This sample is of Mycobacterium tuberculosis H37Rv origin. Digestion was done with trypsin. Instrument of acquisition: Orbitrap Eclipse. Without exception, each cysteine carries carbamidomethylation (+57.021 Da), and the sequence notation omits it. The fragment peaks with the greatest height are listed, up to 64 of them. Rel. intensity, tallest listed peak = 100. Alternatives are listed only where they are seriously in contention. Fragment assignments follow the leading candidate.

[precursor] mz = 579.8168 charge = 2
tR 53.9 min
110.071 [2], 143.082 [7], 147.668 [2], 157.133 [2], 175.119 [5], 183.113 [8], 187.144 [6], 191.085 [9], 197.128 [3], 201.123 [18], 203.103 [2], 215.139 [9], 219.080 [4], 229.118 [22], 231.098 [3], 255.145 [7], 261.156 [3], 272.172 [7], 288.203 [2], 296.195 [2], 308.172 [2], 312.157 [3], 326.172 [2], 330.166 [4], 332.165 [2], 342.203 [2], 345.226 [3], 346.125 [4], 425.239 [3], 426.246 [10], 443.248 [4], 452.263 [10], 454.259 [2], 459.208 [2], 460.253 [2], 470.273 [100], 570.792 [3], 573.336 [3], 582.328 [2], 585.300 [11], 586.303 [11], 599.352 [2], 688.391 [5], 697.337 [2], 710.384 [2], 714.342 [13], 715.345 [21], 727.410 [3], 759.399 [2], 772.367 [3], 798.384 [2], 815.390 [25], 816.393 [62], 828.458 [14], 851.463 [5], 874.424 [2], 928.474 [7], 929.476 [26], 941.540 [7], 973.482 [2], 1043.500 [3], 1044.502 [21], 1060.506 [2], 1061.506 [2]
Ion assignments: 110.071 is imm. H, 175.119 is y1, 288.203 is y2, 308.172 is b3, 599.352 is y5-H2O, 851.463 is y7
Peptide call: LGHYATVELR
Posterior probability: 0.90
Mods: none | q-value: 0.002 | Observed mass: 1157.619 Da | Residues the ladder does not order: L1-H3, Y4-E8
Probably co-isolated: LDITEDPTPR [z=2] - 229.118 is b2, 272.172 is y2, 342.203 is b3, 443.248 is b4, 470.273 is y4, 585.300 is y5, 714.342 is y6, 815.390 is y7, 928.474 is y8, 1043.500 is y9